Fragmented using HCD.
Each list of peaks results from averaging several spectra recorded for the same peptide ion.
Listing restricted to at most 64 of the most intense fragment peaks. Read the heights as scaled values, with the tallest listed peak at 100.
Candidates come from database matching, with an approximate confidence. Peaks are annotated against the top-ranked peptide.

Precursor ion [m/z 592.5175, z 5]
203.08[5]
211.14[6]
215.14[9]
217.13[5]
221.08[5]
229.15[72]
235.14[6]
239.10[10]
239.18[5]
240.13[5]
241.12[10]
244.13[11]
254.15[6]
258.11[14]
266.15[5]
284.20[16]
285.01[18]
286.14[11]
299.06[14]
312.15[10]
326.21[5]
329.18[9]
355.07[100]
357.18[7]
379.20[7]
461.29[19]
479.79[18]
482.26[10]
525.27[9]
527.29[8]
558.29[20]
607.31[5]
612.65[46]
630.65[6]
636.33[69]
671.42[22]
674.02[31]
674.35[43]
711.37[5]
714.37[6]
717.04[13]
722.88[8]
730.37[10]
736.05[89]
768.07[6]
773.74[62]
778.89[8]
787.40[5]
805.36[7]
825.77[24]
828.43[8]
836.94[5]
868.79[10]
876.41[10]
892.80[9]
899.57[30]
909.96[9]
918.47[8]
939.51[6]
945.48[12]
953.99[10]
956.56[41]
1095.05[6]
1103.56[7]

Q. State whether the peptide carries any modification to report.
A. Nope.

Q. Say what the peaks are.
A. 258.11 [int. AEG] | 284.20 [b3+] | 286.14 [int. EGV] | 357.18 [int. AEGV] | 479.79 [y7++] | 482.26 [y11+++] | 525.27 [y12+++] | 558.29 [y13+++] | 612.65 [y14+++] | 636.33 [y15+++] | 674.02 [y16+++] | 674.35 [y16+++ iso1] | 714.37 [y11-NH3++] | 717.04 [y17+++] | 722.88 [y11++] | 736.05 [y18+++] | 773.74 [y19+++] | 778.89 [y12-NH3++] | 787.40 [y12++] | 825.77 [y21+++] | 828.43 [y13-NH3++] | 836.94 [y13++] | 868.79 [y22+++] | 909.96 [y14-NH3++] | 918.47 [y14++] | 939.51 [b10+] | 945.48 [y15-NH3++] | 953.99 [y15++] | 1095.05 [y18-NH3++] | 1103.56 [y18++]

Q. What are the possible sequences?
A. GLLAEGVLGEIAYVESHFDRFRPQVR [confident, 99%]

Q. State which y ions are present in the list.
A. y7, y11, y12, y13, y14, y15, y16, y17, y18, y19, y21 and y22.